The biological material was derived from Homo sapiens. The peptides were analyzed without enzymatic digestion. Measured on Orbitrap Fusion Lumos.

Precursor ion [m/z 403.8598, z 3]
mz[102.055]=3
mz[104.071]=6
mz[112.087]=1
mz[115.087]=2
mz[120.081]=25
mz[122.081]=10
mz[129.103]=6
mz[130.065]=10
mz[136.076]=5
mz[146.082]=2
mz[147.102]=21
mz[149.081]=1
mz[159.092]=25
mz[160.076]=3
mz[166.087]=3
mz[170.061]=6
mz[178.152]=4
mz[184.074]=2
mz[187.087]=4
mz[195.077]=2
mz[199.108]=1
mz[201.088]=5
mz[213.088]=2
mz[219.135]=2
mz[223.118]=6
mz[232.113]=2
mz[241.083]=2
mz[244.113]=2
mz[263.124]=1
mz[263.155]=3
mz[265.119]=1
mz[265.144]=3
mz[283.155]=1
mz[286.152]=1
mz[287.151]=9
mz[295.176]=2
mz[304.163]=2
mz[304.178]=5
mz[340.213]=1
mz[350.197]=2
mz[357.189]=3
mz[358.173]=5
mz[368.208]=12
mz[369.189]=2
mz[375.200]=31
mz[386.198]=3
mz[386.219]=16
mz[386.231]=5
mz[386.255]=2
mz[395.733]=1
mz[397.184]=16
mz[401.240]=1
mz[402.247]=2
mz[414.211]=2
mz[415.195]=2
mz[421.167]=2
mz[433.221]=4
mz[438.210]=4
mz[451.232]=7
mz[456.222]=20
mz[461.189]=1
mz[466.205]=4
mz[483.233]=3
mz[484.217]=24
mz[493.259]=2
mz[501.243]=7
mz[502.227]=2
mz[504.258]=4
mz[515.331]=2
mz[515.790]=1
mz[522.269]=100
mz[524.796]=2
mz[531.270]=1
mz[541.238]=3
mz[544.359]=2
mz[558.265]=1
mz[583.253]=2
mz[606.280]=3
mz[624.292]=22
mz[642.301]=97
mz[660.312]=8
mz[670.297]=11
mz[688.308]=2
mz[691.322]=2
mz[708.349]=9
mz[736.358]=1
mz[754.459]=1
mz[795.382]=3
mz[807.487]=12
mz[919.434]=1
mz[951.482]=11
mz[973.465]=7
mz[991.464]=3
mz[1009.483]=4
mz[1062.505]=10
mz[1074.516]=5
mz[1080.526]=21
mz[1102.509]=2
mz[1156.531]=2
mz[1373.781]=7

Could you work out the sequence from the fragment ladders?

The 3+ precursor at m/z 403.8598 corresponds to a neutral mass of 1208.558 Da.

y series, C-terminal residue first, counted from water plus a proton (19.018):
y 375.200: +356.182 = a gap that this step does not resolve
y 522.269: +147.069 = F
y 708.349: +186.080 = W
y 795.382: +87.033 = S
y 951.482: +156.100 = R
y 1080.526: +129.044 = E
What remains between the final y ion and the whole peptide (MH+)? 129.04 = E

Beginning at a proton (1.007), read the b ions from the N-terminus:
b 415.195: +414.188 = a gap that this step does not resolve
b 502.227: +87.032 = S
b 688.308: +186.081 = W

What the steps support is EERSWF[gap 356.182]; they leave the rest open.

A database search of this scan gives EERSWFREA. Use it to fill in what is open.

REA accounts for the 356.182 gap (calc. 356.181).
Peptide mass: 1208.557 Da (calculated).

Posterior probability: 0.99
Ions assigned: 522.269: y4 | 375.200: y3 | 120.081: F immonium | 159.092: W immonium | 484.217: b4-H2O | 1080.526: y8 | 397.184: b3-H2O | 670.297: b5-H2O | 951.482: y7 | 708.349: y5 | 660.312: a5 | 973.465: b7-H2O | 201.088: y2-H2O | 358.173: y3-NH3 | 304.178: int(FR) | 504.258: y4-H2O | 433.221: int(FRE) | 102.055: a1 | 357.189: y3-H2O | 795.382: y6 | 241.083: b2-H2O | 415.195: b3 | 691.322: y5-NH3 | 688.308: b5 | 1102.509: b8-H2O | 502.227: b4 | 112.087: R-NH3 immonium | 286.152: int(ER)